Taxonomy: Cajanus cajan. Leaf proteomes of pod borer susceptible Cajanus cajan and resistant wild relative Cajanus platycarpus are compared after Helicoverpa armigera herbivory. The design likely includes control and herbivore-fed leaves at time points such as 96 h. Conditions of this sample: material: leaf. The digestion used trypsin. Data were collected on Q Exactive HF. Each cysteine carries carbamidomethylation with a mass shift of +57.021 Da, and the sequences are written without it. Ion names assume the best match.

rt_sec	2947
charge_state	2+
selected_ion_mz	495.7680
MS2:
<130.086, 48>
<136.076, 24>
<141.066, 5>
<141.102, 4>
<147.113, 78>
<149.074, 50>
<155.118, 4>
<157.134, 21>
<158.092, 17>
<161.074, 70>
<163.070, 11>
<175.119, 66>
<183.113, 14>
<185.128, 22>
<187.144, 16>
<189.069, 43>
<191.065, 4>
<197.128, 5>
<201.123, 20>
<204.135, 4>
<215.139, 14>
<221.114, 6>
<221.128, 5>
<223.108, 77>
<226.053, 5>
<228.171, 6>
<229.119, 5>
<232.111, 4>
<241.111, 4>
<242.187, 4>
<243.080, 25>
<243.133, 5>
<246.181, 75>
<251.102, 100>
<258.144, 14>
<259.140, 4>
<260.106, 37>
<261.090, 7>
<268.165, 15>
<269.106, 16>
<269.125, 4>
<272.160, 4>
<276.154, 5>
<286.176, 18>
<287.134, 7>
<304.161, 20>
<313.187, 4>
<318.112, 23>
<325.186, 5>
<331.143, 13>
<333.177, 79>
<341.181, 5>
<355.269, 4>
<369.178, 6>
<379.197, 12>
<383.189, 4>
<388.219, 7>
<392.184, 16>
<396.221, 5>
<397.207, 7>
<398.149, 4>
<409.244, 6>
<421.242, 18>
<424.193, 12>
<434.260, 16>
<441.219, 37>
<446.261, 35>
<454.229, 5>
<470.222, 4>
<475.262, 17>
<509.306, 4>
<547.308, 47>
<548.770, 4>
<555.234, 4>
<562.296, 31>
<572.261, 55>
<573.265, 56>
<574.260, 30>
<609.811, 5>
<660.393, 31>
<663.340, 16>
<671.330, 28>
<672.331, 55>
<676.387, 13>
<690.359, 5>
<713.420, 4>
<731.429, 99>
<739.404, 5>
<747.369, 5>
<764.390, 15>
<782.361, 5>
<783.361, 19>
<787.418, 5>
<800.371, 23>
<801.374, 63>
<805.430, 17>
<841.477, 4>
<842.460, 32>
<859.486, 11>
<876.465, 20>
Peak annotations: 147.11 is y1 +K, 276.15 is y2 +E, 333.18 is y3 +G, 446.26 is y4 +I, 547.31 is y5 +T, 660.39 is y6 +L, 731.43 is y7 +A, 859.49 is y8 +Q, 260.11 is b2 +MQ, 331.14 is b3 +A, 130.09 is y1-NH3, 258.14 is y2-H2O, 713.42 is y7-H2O, 841.48 is y8-H2O, 842.46 is y8-NH3, 421.24 is y8-H2O^2, 243.08 is b2-NH3, 232.11 is a2, 268.17 is ALT-H2O internal, 272.16 is TIG internal, 286.18 is ALT internal, 313.19 is QAL internal
ID: MQALTIGEK
Certainty: very high
Could also be: none
Chemical formula: C42H75N11O14S; Calculated monoisotopic mass: 989.5216 Da; Mass error: -0.1 ppm; Cleavages seen: 8 of 8; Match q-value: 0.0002; Neutral mass: 989.521 Da; Order not shown by the fragments: none